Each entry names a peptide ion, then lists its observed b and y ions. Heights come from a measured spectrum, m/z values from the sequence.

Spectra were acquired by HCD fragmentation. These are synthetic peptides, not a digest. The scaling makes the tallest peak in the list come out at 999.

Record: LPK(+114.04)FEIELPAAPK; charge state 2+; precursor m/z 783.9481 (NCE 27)
[147.11, 20] [y1]
[211.14, 30] [b2]
[244.17, 380] [y2]
[315.20, 60] [y3]
[453.28, 230] [b3]
[483.29, 180] [y5]
[542.81, 10] [b8²⁺]
[596.38, 60] [y6]
[600.35, 60] [b4]
[678.88, 180] [y11²⁺]
[725.42, 70] [y7]
[727.41, 999] [y12²⁺]
[729.39, 50] [b5]
[838.50, 70] [y8]
[842.48, 40] [b6]
[967.55, 140] [y9]
[971.52, 100] [b7]
[1084.60, 160] [b8]
[1114.61, 260] [y10]
[1252.69, 30] [b10]
[1323.73, 170] [b11]
[1356.75, 90] [y11]

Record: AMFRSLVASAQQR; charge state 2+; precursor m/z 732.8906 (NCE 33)
[175.12, 909] [y1]
[203.08, 250] [b2]
[303.18, 120] [y2]
[350.15, 70] [b3]
[431.24, 90] [y3]
[482.26, 60] [b9²⁺]
[502.27, 140] [y4]
[506.25, 350] [b4]
[558.32, 90] [y10²⁺]
[581.81, 50] [b11²⁺]
[589.31, 370] [y5]
[593.29, 110] [b5]
[631.85, 220] [y11²⁺]
[660.34, 839] [y6]
[706.37, 150] [b6]
[759.41, 689] [y7]
[805.44, 360] [b7]
[872.49, 410] [y8]
[876.48, 380] [b8]
[959.53, 999] [y9]
[963.51, 210] [b9]
[1034.55, 420] [b10]
[1162.60, 350] [b11]
[1290.66, 240] [b12]

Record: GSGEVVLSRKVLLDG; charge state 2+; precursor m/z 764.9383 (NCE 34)
[145.06, 170] [b2]
[191.07, 170] [y2]
[202.08, 110] [b3]
[304.15, 180] [y3]
[331.12, 999] [b4]
[417.23, 90] [y4]
[430.19, 589] [b5]
[500.81, 70] [y9²⁺]
[507.29, 60] [b10²⁺]
[516.30, 20] [y5]
[529.26, 220] [b6]
[550.35, 210] [y10²⁺]
[556.82, 450] [b11²⁺]
[599.88, 250] [y11²⁺]
[613.37, 350] [b12²⁺]
[642.35, 70] [b7]
[644.40, 70] [y6]
[664.40, 40] [y12²⁺]
[669.91, 170] [b13²⁺]
[692.91, 150] [y13²⁺]
[727.42, 330] [b14²⁺]
[729.38, 20] [b8]
[736.43, 70] [y14²⁺]
[800.50, 130] [y7]
[885.48, 100] [b9]
[887.53, 549] [y8]
[1000.61, 819] [y9]
[1013.57, 230] [b10]
[1099.68, 929] [y10]
[1112.64, 310] [b11]
[1198.75, 390] [y11]
[1225.73, 150] [b12]
[1327.79, 30] [y12]
[1384.82, 50] [y13]

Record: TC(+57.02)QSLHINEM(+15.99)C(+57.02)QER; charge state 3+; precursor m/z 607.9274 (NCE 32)
[175.12, 431] [y1]
[262.09, 999] [b2]
[304.16, 78] [y2]
[364.16, 98] [b6²⁺]
[432.22, 215] [y3]
[548.23, 98] [y8²⁺]
[590.26, 255] [b5]
[592.25, 568] [y4]
[616.76, 725] [y9²⁺]
[673.30, 215] [y10²⁺]
[716.82, 646] [y11²⁺]
[727.32, 215] [b6]
[739.29, 294] [y5]
[780.85, 920] [y12²⁺]
[860.86, 372] [y13²⁺]
[868.33, 235] [y6]
[982.37, 744] [y7]
[1095.46, 392] [y8]

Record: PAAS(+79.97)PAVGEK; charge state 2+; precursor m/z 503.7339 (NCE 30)
[147.11, 230] [y1]
[169.10, 589] [b2]
[240.13, 220] [b3]
[276.16, 50] [y2]
[333.18, 440] [y3]
[407.13, 130] [b4]
[432.25, 180] [y4]
[575.22, 60] [b6]
[600.34, 999] [y6]
[674.29, 70] [b7]
[767.33, 130] [y7]
[838.37, 360] [y8]
[860.35, 40] [b9]
[909.41, 450] [y9]

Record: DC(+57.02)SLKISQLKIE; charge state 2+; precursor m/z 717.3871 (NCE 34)
[148.06, 411] [y1]
[261.14, 960] [y2]
[276.06, 881] [b2]
[363.10, 979] [b3]
[389.24, 881] [y3]
[402.70, 39] [b7²⁺]
[466.73, 59] [b8²⁺]
[476.18, 333] [b4]
[479.80, 59] [y8²⁺]
[502.32, 196] [y4]
[523.27, 39] [b9²⁺]
[536.34, 20] [y9²⁺]
[579.86, 59] [y10²⁺]
[587.32, 98] [b10²⁺]
[604.28, 196] [b5]
[630.38, 137] [y5]
[643.86, 999] [b11²⁺]
[659.87, 176] [y11²⁺]
[804.39, 255] [b7]
[830.50, 215] [y7]
[932.45, 627] [b8]
[958.59, 313] [y8]
[1045.53, 744] [b9]
[1071.68, 59] [y9]
[1158.71, 98] [y10]
[1173.63, 157] [b10]

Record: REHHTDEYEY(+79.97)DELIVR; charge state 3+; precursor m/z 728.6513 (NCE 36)
[175.12, 599] [y1]
[274.19, 330] [y2]
[280.64, 210] [b4²⁺]
[286.15, 200] [b2]
[331.16, 280] [b5²⁺]
[387.27, 200] [y3]
[388.68, 919] [b6²⁺]
[423.21, 999] [b3]
[453.20, 939] [b7²⁺]
[500.36, 250] [y4]
[534.73, 90] [b8²⁺]
[560.27, 310] [b4]
[599.25, 100] [b9²⁺]
[629.40, 559] [y5]
[744.43, 410] [y6]
[776.34, 320] [b6]
[778.28, 220] [b11²⁺]
[842.80, 70] [b12²⁺]
[905.39, 280] [b7]
[987.45, 509] [y7]
[1116.50, 270] [y8]
[1279.56, 90] [y9]

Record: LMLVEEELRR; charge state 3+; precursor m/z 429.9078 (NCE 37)
[175.12, 889] [y1]
[222.66, 140] [y3²⁺]
[245.13, 410] [b2]
[287.18, 150] [y4²⁺]
[351.70, 320] [y5²⁺]
[416.22, 240] [y6²⁺]
[444.30, 80] [y3]
[465.75, 719] [y7²⁺]
[522.30, 999] [y8²⁺]
[573.35, 90] [y4]
[587.82, 420] [y9²⁺]
[702.39, 110] [y5]
[831.43, 150] [y6]
[930.50, 70] [y7]

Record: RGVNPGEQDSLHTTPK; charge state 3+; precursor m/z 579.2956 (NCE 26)
[244.17, 400] [y2]
[291.16, 200] [b6²⁺]
[292.16, 200] [y5²⁺]
[345.21, 200] [y3]
[355.68, 200] [b7²⁺]
[392.22, 200] [y7²⁺]
[427.24, 999] [b4]
[446.26, 200] [y4]
[513.76, 200] [y9²⁺]
[581.32, 400] [b6]
[583.32, 300] [y5]
[645.81, 200] [b12²⁺]
[655.32, 200] [y12²⁺]
[696.34, 100] [b13²⁺]
[710.36, 599] [b7]
[746.86, 300] [b14²⁺]
[783.44, 300] [y7]
[898.46, 400] [y8]
[953.44, 100] [b9]
[1026.52, 200] [y9]
[1153.56, 100] [b11]

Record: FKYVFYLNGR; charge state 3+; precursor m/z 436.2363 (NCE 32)
[175.12, 260] [y1]
[230.14, 20] [y4²⁺]
[232.14, 150] [y2]
[276.17, 110] [b2]
[346.18, 999] [y3]
[439.23, 140] [b3]
[459.27, 989] [y4]
[538.30, 200] [b4]
[622.33, 440] [y5]
[685.37, 140] [b5]
[769.40, 70] [y6]
[848.43, 60] [b6]
[1031.53, 20] [y8]

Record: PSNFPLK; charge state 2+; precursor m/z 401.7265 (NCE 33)
[147.11, 509] [y1]
[185.09, 120] [b2]
[260.20, 180] [y2]
[299.14, 280] [b3]
[357.25, 999] [y3]
[446.20, 390] [b4]
[504.32, 170] [y4]
[543.26, 100] [b5]
[618.36, 100] [y5]
[656.34, 10] [b6]
[705.39, 569] [y6]

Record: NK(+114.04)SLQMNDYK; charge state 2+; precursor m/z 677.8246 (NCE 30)
[147.11, 120] [y1]
[310.18, 330] [y2]
[357.19, 480] [b2]
[425.20, 70] [y3]
[444.22, 70] [b3]
[539.25, 150] [y4]
[557.30, 80] [b4]
[620.80, 300] [y9²⁺]
[670.29, 250] [y5]
[685.36, 40] [b5]
[798.35, 260] [y6]
[816.40, 40] [b6]
[911.43, 280] [y7]
[998.46, 999] [y8]
[1045.47, 70] [b8]